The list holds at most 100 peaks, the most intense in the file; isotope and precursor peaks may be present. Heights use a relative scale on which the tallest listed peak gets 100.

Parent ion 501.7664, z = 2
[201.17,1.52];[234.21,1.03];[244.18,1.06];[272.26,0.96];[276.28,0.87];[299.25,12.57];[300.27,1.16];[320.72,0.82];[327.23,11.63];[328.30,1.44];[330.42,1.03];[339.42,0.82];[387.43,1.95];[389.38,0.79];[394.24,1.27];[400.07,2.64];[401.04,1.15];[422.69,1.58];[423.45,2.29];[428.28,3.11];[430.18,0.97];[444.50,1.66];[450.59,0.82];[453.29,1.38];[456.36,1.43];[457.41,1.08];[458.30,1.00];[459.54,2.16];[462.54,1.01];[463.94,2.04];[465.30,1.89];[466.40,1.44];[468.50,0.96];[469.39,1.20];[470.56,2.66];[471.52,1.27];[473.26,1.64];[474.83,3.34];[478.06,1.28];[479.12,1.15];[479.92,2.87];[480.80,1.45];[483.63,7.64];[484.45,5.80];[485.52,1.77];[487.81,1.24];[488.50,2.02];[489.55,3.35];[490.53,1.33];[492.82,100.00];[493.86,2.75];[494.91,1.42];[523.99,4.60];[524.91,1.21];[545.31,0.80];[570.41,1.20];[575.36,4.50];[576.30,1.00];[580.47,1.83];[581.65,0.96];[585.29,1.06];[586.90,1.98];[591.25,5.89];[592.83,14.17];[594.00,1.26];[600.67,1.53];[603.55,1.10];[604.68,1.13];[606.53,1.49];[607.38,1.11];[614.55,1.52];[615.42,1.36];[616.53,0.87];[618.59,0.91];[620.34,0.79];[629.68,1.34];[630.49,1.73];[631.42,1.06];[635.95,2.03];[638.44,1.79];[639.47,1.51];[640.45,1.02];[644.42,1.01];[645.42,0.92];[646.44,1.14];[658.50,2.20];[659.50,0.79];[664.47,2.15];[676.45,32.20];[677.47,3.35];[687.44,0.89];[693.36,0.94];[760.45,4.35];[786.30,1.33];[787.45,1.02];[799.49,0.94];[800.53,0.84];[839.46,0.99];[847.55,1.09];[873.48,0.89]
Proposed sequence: YYTSTVLR
Match confidence: fairly confident
Modified residues: none | Monoisotopic mass: 1001.5182 Da | Error: +0.1 ppm | Order taken from the database: T5-R8
Fragment annotation: 488.50 = y4; 575.36 = y5; 676.45 = y6; 327.23 = b2; 428.28 = b3; 658.50 = y6-H2O; 299.25 = a2; 492.82 = parent-H2O++; 576.30 = y5 13C; 659.50 = y6-H2O 13C; 677.47 = y6 13C

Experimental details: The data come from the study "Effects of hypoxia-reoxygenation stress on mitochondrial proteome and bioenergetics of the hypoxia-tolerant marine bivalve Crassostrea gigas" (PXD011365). Taxonomy: Magallana gigas. The proteins had been digested by trypsin. Expect fragment mass errors of up to 0.5 m/z.